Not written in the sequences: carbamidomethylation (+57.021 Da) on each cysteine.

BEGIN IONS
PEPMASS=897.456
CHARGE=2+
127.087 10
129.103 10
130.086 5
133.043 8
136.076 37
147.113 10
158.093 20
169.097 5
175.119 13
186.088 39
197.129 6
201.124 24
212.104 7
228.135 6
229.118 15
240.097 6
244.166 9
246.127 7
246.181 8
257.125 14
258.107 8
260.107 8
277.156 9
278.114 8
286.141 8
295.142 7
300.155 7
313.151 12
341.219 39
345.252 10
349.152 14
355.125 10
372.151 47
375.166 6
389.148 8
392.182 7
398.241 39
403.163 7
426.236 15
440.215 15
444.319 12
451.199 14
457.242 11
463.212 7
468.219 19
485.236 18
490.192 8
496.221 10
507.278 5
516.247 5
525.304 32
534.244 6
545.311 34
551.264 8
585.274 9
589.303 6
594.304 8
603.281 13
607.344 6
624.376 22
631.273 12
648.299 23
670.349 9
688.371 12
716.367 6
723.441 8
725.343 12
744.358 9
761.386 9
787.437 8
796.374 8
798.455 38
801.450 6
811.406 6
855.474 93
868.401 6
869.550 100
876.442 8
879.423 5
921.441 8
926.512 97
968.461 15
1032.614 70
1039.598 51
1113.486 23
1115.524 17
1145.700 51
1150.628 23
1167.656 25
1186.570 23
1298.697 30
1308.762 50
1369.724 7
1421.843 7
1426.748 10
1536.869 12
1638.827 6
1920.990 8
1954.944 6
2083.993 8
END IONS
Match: FGYGAMQLAGPGVFGPPK
Est. probability: 99%
Mods: none
Monoisotopic mass: 1792.8971 Da
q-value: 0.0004
Order taken from the database: F1-Y3, P11-V13
Ions assigned: 129.103 [y1-H2O+], 130.086 [y1-NH3+], 136.076 [imm. Y], 147.113 [y1+], 212.104 [int GPG], 244.166 [y2+], 260.107 [int GAM], 278.114 [int GYG], 341.219 [y3+], 349.152 [int GYGA], 398.241 [y4+], 468.219 [a5+], 496.221 [b5+], 545.311 [y5+], 798.455 [y8+], 855.474 [y9+], 868.401 [b8+], 921.441 [b9-H2O+], 926.512 [y10+], 1039.598 [y11+], 1150.628 [y12-NH3+], 1167.656 [y12+], 1298.697 [y13+], 1369.724 [y14+], 1426.748 [y15+]

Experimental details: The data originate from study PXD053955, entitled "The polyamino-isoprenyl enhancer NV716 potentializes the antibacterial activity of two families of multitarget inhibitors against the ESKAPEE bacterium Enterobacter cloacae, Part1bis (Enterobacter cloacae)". Species sampled: Enterobacter cloacae. The proteins had been digested by trypsin. Instrument used: Q Exactive Plus. The peak lists were processed by MaxQuant, which moves fragments of known charge to their 1+ m/z.